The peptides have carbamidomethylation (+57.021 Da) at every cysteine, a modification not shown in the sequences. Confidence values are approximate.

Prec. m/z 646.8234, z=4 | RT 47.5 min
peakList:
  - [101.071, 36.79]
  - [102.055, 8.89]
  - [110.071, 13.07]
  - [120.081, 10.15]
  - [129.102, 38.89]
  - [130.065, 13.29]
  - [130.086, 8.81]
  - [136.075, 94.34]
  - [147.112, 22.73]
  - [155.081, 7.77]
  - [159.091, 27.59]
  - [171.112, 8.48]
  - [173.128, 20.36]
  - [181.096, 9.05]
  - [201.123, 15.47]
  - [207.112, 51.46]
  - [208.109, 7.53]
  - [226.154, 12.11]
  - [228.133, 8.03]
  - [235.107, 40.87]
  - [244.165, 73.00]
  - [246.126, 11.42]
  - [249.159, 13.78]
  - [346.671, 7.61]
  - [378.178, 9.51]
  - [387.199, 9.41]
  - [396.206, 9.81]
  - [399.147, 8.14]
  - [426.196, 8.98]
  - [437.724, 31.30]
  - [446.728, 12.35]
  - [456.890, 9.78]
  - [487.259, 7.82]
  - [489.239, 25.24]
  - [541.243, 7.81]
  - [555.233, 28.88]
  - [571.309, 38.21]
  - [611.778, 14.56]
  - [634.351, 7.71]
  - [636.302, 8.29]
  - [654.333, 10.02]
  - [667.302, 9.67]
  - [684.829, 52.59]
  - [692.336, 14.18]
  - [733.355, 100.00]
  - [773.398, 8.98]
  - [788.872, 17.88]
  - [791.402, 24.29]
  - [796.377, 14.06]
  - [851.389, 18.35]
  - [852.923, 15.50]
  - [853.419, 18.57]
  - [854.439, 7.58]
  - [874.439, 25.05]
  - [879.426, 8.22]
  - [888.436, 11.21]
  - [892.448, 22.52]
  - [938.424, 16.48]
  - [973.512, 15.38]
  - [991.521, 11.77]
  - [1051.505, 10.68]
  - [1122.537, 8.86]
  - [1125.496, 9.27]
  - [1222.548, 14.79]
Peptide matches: {"TPLNHEVTVQPPGEDQAHYNLPK": "highly likely, 90%"}
Calculated mass: 2583.2718 Da
Precursor error: -2.8 ppm
Bond coverage: 10 of 22
Residues the ladder does not order: T1-E6, G13-H18, Y19-L21
Interpreted peaks:
ion	m/z
imm(Q)	101.071
imm(E)	102.055
imm(H)	110.071
y1-H2O	129.102
y1-NH3	130.086
imm(Y)	136.075
y1	147.112
int PG	155.081
a2	171.112
int VT-CO	173.128
b2-H2O	181.096
int VT	201.123
y2-H2O	226.154
int LN	228.133
y2	244.165
b6++	346.671
b7-H2O++	387.199
b7++	396.206
int PGED	399.147
b8-H2O++	437.724
b8++	446.728
y12+++	456.890
b9-H2O++	487.259
y13+++	489.239
y5	634.351
y11++	636.302
y12++	684.829
b6	692.336
y13++	733.355
b7-H2O	773.398
y14-NH3++	788.872
b7	791.402
b8-H2O	874.439
y16-H2O++	888.436
b8	892.448
b9-H2O	973.512
b9	991.521

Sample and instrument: The analysed material came from Homo sapiens. Experimental condition: material: ejaculated spermatozoa. Fragmented by HCD.